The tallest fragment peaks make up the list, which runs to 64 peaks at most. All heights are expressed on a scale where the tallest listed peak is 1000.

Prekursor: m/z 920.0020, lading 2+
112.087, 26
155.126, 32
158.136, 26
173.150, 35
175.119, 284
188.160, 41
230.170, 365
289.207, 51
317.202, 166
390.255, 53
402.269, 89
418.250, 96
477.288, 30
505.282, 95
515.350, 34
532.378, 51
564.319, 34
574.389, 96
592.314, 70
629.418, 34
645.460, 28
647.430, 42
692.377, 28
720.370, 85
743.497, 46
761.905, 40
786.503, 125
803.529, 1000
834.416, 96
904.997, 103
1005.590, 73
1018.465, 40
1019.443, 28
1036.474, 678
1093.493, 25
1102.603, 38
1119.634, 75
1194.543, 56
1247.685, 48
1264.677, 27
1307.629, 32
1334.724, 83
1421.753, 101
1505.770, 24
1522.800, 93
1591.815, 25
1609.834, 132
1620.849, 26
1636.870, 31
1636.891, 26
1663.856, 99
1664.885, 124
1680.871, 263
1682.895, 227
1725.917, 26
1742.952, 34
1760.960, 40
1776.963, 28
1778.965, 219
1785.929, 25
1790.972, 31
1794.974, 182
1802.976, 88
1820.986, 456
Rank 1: [TMT6plex]-STSSQNSDGTIK[TMT6plex]R
Certainty: high, 99%
PTMs: a TMT 6/10/11-plex tag on the N-terminus and a TMT 6/10/11-plex tag on K12 | Measured neutral mass: 1837.989 Da | Residues whose order the peaks leave open: S7-D8
Interpreted peaks:
imm(R-NH3): 112.087
y1: 175.119
tag ion: 230.170
a1: 289.207
b1: 317.202
a2: 390.255
b2: 418.250
a3: 477.288
b3: 505.282
y2-NH3: 515.350
y2: 532.378
a4: 564.319
b4: 592.314
internal GTIK[TMT6plex]: 629.418
y3: 645.460
a5: 692.377
b5: 720.370
y12²⁺: 761.905
y5-NH3: 786.503
y5: 803.529
b6: 834.416
y7: 1005.590
b8-H2O: 1018.465
b8-NH3: 1019.443
b8: 1036.474
b9: 1093.493
y8-NH3: 1102.603
y8: 1119.634
b10: 1194.543
y9: 1247.685
b11: 1307.629
y10: 1334.724
y11: 1421.753
y12-NH3: 1505.770
y12: 1522.800
a12: 1636.891
b12: 1664.885

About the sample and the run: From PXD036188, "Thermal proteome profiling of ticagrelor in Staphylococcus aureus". The sample was prepared from Staphylococcus aureus. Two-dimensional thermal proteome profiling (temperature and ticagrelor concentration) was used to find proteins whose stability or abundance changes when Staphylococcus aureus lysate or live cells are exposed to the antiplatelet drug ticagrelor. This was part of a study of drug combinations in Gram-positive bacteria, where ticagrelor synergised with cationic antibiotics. Proteins were subjected to digestion with trypsin. MS used: Q Exactive.